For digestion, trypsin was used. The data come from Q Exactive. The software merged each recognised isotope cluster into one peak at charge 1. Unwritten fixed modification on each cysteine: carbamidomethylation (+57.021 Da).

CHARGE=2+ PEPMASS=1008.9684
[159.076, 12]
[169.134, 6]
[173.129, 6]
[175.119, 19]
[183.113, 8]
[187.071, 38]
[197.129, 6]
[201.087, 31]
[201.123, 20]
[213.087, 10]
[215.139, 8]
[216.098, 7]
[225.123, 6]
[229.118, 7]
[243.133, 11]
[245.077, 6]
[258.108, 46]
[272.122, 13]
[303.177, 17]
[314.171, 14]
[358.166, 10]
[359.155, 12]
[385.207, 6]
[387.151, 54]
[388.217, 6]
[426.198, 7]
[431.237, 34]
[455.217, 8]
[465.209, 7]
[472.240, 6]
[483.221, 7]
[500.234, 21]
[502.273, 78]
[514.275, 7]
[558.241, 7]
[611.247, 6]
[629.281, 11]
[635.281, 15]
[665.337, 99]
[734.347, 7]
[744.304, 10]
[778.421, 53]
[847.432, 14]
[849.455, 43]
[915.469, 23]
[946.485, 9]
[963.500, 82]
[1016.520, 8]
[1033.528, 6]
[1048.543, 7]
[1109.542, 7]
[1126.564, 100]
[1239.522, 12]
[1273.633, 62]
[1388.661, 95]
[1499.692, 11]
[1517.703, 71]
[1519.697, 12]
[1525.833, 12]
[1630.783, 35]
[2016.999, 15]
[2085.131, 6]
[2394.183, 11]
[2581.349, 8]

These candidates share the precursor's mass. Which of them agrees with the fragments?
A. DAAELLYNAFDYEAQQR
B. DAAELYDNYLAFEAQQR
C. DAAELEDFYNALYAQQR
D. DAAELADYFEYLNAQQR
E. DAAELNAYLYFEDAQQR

C, that is, DAAELEDFYNALYAQQR. Looking at matched b and y ions, we get 10 for A, 10 for B, 20 for C, 10 for D and 10 for E.

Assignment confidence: near certain, 99%
Identified fragments: a2 = 159.076 | y1 = 175.119 | b2 = 187.071 | int. AE = 201.087 | int. EL-CO = 215.139 | int. EL-H2O = 225.123 | int. EL = 243.133 | int. ED = 245.077 | b3 = 258.108 | int. AAE = 272.122 | y2 = 303.177 | int. AEL = 314.171 | a4 = 359.155 | int. AAEL = 385.207 | b4 = 387.151 | y3 = 431.237 | a5 = 472.240 | b5 = 500.234 | y4 = 502.273 | b6 = 629.281 | y5 = 665.337 | b7 = 744.304 | y6 = 778.421 | y7 = 849.455 | y8 = 963.500 | y9-NH3 = 1109.542 | y9 = 1126.564 | b11 = 1239.522 | y10 = 1273.633 | y11 = 1388.661 | y12-H2O = 1499.692 | y12 = 1517.703 | y13 = 1630.783